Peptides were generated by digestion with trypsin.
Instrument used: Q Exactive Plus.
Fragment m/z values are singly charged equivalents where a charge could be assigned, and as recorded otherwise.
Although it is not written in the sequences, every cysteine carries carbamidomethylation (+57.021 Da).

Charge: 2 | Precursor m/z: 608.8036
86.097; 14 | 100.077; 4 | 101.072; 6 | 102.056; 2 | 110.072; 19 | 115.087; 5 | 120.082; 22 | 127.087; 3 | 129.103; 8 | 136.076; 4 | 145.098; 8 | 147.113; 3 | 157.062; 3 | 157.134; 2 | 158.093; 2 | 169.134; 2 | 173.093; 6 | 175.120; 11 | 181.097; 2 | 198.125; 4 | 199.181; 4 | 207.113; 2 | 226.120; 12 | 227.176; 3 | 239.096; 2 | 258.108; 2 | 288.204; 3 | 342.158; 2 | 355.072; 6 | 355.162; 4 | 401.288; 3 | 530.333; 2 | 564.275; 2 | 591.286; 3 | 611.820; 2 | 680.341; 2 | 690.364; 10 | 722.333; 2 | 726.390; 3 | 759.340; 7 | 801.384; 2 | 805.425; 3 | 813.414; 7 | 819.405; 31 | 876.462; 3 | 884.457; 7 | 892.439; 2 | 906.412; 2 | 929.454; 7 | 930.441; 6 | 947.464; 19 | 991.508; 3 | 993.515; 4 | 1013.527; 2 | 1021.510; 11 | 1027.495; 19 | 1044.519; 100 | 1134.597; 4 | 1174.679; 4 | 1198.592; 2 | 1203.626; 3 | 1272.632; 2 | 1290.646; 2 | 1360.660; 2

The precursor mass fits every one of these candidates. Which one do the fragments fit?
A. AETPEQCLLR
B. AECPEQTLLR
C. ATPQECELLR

C, that is, ATPQECELLR.

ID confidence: 99%
Identified fragments: [(86.10, "Imm-L/I"), (101.07, "Imm-Q"), (102.06, "Imm-E"), (145.10, "a2"), (158.09, "y1-NH3"), (173.09, "b2"), (175.12, "y1"), (198.13, "internal-PQ-CO"), (199.18, "internal-LL-CO"), (226.12, "internal-PQ"), (227.18, "internal-LL"), (258.11, "internal-QE"), (288.20, "y2"), (355.16, "internal-PQE"), (401.29, "y3"), (530.33, "y4"), (690.36, "y5"), (819.41, "y6"), (929.45, "y7-H2O"), (930.44, "y7-NH3"), (947.46, "y7"), (1027.50, "y8-NH3"), (1044.52, "y8")]